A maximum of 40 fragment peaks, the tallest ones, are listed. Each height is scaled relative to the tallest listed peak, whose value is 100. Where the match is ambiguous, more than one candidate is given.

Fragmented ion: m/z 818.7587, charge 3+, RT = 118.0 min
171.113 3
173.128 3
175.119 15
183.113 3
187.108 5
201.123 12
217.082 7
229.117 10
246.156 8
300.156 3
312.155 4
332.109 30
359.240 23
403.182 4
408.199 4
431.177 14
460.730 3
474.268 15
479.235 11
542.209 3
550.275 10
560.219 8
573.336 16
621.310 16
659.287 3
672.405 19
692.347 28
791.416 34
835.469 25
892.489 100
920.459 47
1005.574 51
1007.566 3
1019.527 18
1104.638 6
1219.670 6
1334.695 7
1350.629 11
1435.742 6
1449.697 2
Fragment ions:
m/z 175.12: y1 +R
m/z 246.16: y2 +A
m/z 359.24: y3 +L
m/z 474.27: y4 +D
m/z 573.34: y5 +V
m/z 672.41: y6 +V
m/z 835.47: y7 +Y
m/z 892.49: y8 +G
m/z 1005.57: y9 +L
m/z 1104.64: y10 +V
m/z 1219.67: y11 +D
m/z 1334.70: y12 +D
m/z 1435.74: y13 +T
m/z 408.20: b4
m/z 479.24: b5 +A
m/z 550.28: b6 +A
m/z 621.31: b7 +A
m/z 692.35: b8 +A
m/z 791.42: b9 +V
m/z 920.46: b10 +E
m/z 460.73: b10^2
m/z 1019.53: b11 +V
m/z 1350.63: b14 +TDD
m/z 1449.70: b15 +V
m/z 171.11: int. AV
m/z 173.13: int. VT-28
m/z 183.11: int. VT-18
m/z 201.12: int. VT
m/z 217.08: int. TD
m/z 229.12: int. VE
m/z 300.16: int. AVE
m/z 332.11: int. TDD
m/z 431.18: int. VTDD
Rank 1: AAQHAAAAVEVTDDVLGYVVDLAR (prob. 99%)
Precursor error: -0.3 ppm | Bond coverage: 20 of 23 | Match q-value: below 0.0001 | Stretches of unproven order: A1-H4

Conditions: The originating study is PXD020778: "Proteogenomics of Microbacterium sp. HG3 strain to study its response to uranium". organism=Microbacterium sp. Experimental condition: strain: HG3. Digest: trypsin. Acquisition was done on Q Exactive HF.